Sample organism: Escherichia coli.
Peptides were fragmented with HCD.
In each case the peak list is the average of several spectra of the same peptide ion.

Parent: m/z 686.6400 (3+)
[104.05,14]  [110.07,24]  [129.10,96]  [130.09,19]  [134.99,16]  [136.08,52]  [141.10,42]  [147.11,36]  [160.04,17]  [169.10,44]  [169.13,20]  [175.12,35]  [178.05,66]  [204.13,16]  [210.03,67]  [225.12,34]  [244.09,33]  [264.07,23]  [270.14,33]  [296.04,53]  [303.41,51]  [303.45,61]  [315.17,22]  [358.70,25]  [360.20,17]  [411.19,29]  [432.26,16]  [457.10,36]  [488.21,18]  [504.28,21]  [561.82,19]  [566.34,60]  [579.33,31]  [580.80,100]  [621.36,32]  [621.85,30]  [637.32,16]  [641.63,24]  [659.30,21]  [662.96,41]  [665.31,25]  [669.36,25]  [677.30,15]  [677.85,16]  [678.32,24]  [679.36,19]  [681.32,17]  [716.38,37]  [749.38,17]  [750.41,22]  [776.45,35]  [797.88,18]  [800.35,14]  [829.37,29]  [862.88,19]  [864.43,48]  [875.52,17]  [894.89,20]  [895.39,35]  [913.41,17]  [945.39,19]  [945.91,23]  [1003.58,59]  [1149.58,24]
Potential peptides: {"APTMGEM(ox)YN(deam)DSKHFSIGR": "fairly confident, 85%"}
Calculated mass: 2056.8983 Da
Matched intensity: 26%
Bond coverage: 8 of 17
Ions assigned:
104.05  Imm-M
110.07  Imm-H
136.08  Imm-Y
141.10  a2
169.10  b2
175.12  y1
270.14  b3
358.70  y6²⁺
432.26  y4
579.33  y5
662.96  y17³⁺
665.31  precursor-CH4SO³⁺
716.38  y6
829.37  y14²⁺
862.88  y15-CH4SO²⁺
894.89  y15²⁺
895.39  y15²⁺+i